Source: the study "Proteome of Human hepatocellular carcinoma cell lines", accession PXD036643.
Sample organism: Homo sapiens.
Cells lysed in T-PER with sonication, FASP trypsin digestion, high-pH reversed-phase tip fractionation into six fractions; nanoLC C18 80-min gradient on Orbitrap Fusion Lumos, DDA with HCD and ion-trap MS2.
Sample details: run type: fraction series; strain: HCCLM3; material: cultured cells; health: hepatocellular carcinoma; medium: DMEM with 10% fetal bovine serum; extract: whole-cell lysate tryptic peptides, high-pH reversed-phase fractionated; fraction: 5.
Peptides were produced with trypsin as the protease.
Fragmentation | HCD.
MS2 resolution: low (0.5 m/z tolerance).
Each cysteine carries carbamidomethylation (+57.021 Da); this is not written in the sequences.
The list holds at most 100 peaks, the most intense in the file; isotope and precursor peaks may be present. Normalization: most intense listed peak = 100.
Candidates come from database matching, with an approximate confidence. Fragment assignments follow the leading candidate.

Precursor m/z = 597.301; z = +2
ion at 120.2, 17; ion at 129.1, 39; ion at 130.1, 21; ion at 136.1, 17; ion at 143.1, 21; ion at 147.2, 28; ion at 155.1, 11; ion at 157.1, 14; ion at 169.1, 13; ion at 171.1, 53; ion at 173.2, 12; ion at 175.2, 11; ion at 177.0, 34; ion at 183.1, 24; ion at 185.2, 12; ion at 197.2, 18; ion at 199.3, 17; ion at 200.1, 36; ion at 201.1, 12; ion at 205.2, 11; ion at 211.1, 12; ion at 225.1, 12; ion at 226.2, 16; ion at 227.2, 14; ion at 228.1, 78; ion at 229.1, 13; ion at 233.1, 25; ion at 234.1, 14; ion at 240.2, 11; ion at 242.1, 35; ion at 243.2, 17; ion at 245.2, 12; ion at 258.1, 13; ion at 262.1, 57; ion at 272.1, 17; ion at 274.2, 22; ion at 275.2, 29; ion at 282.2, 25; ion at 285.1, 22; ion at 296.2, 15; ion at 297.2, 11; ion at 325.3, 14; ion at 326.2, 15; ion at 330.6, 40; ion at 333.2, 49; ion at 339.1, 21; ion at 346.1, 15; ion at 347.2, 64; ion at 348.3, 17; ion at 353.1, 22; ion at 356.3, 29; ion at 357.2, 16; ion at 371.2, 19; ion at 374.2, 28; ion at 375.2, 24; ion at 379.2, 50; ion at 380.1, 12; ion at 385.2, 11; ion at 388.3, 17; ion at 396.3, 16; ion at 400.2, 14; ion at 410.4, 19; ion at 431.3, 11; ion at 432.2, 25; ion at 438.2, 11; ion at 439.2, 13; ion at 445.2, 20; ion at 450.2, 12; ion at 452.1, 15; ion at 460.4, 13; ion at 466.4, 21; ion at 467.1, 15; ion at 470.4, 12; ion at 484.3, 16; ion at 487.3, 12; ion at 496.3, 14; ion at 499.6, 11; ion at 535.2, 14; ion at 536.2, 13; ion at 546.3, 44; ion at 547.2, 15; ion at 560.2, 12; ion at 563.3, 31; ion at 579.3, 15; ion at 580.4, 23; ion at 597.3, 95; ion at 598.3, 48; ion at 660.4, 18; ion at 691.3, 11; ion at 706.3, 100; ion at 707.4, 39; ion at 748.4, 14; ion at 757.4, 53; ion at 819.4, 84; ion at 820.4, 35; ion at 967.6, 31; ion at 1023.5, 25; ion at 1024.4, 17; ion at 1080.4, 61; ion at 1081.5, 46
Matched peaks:
147.2 y1
262.1 y2
333.2 y3
432.2 y4
546.3 y5
706.3 y6
819.4 y7
410.4 y7^2+
1023.5 y9
1080.4 y10
171.1 b2
228.1 b3
375.2 b4
129.1 y1-18
143.1 a2
200.1 a3
347.2 a4
547.2 y5 M+1
707.4 y6 M+1
820.4 y7 M+1
1024.4 y9 M+1
1081.5 y10 M+1
Ranking:
  LGGFLCNVADK 0.99
Molecular formula: C52H84N14O16S
Calculated mass: 1192.5910 Da
Matched intensity: 39%
Bond coverage: 10 of 10
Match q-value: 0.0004
Source protein: FAST kinase domain-containing protein 5, mitochondrial (FASTKD5, Q7L8L6)
Residues: 665-675
Precursor neutral mass: 1192.587 Da
Cleavage: one end was not made by the enzyme